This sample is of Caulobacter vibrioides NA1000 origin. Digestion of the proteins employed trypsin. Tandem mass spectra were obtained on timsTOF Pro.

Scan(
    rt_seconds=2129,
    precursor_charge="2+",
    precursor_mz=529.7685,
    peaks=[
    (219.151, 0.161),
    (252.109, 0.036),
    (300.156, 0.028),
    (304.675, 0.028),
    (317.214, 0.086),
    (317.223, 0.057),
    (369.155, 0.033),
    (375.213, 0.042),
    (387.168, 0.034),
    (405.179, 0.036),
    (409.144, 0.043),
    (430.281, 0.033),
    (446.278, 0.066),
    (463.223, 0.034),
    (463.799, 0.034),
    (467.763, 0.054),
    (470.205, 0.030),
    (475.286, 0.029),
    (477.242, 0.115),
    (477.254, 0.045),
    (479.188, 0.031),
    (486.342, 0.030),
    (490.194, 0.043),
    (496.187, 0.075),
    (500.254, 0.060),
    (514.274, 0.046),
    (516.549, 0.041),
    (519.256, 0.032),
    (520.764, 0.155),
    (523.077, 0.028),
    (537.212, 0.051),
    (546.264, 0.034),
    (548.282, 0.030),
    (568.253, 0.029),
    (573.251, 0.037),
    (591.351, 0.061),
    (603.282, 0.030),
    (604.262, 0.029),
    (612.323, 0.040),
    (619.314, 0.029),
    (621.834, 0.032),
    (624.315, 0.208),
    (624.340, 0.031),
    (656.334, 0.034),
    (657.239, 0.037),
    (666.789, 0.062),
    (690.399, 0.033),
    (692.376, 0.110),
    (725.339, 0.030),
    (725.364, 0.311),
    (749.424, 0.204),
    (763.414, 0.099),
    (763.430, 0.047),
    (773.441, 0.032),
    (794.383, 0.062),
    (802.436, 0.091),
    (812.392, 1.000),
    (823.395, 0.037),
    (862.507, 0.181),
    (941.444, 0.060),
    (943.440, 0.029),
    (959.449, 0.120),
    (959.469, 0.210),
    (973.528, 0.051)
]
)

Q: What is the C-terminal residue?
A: Lysine (K)

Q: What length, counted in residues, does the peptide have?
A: A total of 9 residues.

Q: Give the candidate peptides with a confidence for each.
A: VFSTFC(cam)IGK (confident, 99%)

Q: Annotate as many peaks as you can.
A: 317.214 = y3+; 477.254 = y4+; 624.315 = y5+; 725.364 = y6+; 812.392 = y7+; 959.469 = y8+; 794.383 = y7-H2O+; 941.444 = y8-H2O+; 219.151 = a2+; 520.764 = p-H2O++; 496.187 = internal STFC(cam)

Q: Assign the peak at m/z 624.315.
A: The ion y5+ gives the peak at m/z 624.315; it corresponds to the last 5 residues (FCIGK), charge 1+.